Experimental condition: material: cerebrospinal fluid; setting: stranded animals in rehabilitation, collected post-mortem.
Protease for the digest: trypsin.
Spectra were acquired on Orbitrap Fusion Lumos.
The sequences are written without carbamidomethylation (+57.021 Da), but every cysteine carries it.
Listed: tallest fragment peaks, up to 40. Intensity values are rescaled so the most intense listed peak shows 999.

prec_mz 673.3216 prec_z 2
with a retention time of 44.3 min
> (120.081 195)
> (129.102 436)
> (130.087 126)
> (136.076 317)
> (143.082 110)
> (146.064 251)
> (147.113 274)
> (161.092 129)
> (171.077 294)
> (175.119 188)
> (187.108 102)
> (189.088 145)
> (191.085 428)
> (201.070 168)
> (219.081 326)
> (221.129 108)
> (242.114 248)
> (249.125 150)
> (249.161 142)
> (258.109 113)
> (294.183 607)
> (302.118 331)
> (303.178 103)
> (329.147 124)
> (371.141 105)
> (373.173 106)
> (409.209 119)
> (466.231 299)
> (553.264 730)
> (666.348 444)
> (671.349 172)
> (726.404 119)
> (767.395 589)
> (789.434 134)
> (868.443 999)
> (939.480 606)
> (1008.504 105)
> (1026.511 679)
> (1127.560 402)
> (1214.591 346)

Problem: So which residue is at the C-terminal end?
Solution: K (lysine).

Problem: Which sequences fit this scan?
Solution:
* MSTSATTLSGDFK 0.99

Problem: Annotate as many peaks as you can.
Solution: 120.081 [imm F], 129.102 [y1-H2O], 130.087 [y1-NH3], 147.113 [y1], 161.092 [internal ST-CO], 171.077 [internal ST-H2O], 189.088 [internal ST], 191.085 [a2], 201.070 [b2-H2O], 219.081 [b2], 294.183 [y2], 302.118 [b3-H2O], 373.173 [internal LSGD], 409.209 [y3], 466.231 [y4], 553.264 [y5], 666.348 [y6], 767.395 [y7], 868.443 [y8], 939.480 [y9], 1008.504 [y10-H2O], 1026.511 [y10], 1127.560 [y11], 1214.591 [y12]

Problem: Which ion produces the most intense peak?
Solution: You are looking at y8 at m/z 868.443, which corresponds to the last 8 residues (TTLSGDFK), charge 1+.

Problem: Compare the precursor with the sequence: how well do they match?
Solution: Since the calculated m/z is 673.3188, the error works out to +4.1 ppm.

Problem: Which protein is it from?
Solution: Fibrinogen alpha chain (FGA, A0A6J2DLB9), residues 226 to 238.